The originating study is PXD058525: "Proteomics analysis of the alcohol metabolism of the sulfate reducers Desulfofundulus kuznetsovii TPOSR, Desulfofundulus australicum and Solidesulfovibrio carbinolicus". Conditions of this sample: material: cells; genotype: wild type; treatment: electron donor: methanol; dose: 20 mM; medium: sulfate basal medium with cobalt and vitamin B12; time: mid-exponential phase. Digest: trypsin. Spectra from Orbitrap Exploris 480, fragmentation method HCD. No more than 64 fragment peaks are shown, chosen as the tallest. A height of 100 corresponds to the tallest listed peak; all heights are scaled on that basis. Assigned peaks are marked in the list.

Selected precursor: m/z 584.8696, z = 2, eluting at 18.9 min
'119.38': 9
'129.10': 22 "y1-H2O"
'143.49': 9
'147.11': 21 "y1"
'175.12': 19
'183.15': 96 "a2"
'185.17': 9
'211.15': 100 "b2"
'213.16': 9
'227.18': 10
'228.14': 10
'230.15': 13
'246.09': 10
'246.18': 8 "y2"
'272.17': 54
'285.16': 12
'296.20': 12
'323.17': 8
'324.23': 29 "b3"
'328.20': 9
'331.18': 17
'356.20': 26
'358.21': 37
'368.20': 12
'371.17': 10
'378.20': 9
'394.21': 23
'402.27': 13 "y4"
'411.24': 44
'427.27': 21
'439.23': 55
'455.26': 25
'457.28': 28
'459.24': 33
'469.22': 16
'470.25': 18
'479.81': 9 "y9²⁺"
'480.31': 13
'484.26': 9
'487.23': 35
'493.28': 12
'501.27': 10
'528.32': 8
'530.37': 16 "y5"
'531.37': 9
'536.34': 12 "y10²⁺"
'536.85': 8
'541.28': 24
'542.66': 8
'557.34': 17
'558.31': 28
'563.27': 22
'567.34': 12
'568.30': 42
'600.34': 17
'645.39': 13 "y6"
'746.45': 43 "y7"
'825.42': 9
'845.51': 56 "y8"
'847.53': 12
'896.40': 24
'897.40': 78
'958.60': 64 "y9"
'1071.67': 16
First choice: PLIVTDKGVVK
Certainty: 0.99
Mods: none
Chemical formula: C54H97N13O15
Monoisotopic mass: 1167.7227 Da
Precursor mass error: +1.7 ppm
Matched intensity: 34%
Source protein: L-threonine dehydrogenase (C3Y92_00550, A0A4P6HFU0)
Location: 38-48
Neutral mass: 1167.725 Da
Residues whose order the peaks leave open: G8-V9